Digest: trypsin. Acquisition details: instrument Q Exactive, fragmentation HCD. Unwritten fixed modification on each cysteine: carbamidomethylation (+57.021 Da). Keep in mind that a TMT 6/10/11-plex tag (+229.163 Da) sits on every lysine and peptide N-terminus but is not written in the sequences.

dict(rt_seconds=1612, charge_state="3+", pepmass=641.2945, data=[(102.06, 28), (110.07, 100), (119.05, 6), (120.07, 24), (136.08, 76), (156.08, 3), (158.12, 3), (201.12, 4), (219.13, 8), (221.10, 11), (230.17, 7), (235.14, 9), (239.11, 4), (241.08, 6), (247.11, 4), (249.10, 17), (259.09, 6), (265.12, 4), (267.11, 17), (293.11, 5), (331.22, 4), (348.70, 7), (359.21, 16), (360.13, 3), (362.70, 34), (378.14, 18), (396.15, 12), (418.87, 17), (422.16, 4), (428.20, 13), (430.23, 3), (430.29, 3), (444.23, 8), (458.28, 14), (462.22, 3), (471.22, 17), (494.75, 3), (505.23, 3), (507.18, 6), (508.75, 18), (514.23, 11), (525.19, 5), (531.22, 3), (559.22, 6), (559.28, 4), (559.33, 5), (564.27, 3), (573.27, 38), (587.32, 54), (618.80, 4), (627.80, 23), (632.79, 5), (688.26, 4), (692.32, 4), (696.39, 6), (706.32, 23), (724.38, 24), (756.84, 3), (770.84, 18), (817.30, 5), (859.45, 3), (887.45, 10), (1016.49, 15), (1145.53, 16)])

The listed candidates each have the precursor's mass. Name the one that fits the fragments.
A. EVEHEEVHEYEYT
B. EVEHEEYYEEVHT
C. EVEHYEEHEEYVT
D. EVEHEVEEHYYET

EVEHYEEHEEYVT, choice C. Ion types: b and y; matched: 6 for A, 8 for B, 15 for C and 6 for D.

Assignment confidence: 99%
Ions assigned:
m/z 102.06: y1-H2O
m/z 110.07: immonium H
m/z 120.07: y1
m/z 136.08: immonium Y
m/z 201.12: y2-H2O
m/z 219.13: y2
m/z 230.17: cleaved tag
m/z 239.11: int. EH-CO
m/z 241.08: int. EE-H2O
m/z 249.10: int. EH-H2O
m/z 259.09: int. EE
m/z 265.12: int. YE-CO
m/z 267.11: int. EH
m/z 293.11: int. YE
m/z 331.22: a1
m/z 359.21: b1
m/z 362.70: b4^2+
m/z 378.14: int. EEH-H2O
m/z 396.15: int. EEH
m/z 422.16: int. YEE
m/z 430.29: a2
m/z 444.23: b5^2+
m/z 458.28: b2
m/z 508.75: b6^2+
m/z 525.19: int. EEHE
m/z 559.22: int. EHYE
m/z 559.33: a3
m/z 564.27: b7-H2O^2+
m/z 573.27: b7^2+
m/z 587.32: b3
m/z 632.79: b8-H2O^2+
m/z 696.39: a4
m/z 706.32: b9^2+
m/z 724.38: b4
m/z 770.84: b10^2+
m/z 859.45: a5
m/z 887.45: b5
m/z 1016.49: b6
m/z 1145.53: b7